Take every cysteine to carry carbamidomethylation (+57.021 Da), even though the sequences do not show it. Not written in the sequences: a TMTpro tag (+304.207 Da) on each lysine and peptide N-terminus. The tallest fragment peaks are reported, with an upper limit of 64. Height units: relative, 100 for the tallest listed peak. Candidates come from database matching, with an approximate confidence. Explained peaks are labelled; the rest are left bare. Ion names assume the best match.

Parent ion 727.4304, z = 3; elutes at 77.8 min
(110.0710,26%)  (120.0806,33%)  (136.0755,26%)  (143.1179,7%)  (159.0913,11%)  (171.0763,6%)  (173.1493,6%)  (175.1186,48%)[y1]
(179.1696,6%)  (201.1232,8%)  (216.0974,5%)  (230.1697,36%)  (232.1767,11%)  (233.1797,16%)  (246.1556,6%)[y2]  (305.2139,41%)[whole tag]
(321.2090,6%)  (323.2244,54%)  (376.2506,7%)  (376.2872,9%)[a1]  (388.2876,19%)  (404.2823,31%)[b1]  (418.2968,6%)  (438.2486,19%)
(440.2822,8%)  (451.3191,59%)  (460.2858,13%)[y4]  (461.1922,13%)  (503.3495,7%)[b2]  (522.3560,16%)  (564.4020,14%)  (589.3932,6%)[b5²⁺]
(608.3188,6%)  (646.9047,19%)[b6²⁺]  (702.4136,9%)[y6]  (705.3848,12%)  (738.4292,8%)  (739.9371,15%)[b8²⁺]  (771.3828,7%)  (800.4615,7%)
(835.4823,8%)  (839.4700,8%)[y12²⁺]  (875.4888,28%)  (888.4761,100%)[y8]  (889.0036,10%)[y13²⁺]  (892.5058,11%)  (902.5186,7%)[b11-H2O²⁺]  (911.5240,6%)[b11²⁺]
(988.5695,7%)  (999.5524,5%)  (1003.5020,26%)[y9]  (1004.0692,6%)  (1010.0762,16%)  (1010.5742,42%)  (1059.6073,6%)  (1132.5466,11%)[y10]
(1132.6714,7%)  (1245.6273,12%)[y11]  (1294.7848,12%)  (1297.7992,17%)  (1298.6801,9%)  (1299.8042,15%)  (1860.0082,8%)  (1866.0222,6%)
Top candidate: VVKLEN[+0.9840]GEIETIAR
P(correct): 99%
Mods: deamidation on N6 | Formula: C84[13C]14H168N20[15N]4O30 | Monoisotopic mass: 2179.2709 Da | Bonds covered: 11 of 13 | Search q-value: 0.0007 | Source protein: Adipocyte plasma membrane-associated protein (APMAP, Q9HDC9) | Position in protein: 121-134 | Organism: Homo sapiens | Measured neutral mass: 2179.269 Da | Order not fixed by the main ion series: G7-E8, I9-E10

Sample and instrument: The sample was sourced from Homo sapiens. Digested with trypsin. Peptides were fragmented with HCD and the spectra were recorded on Orbitrap Exploris 480.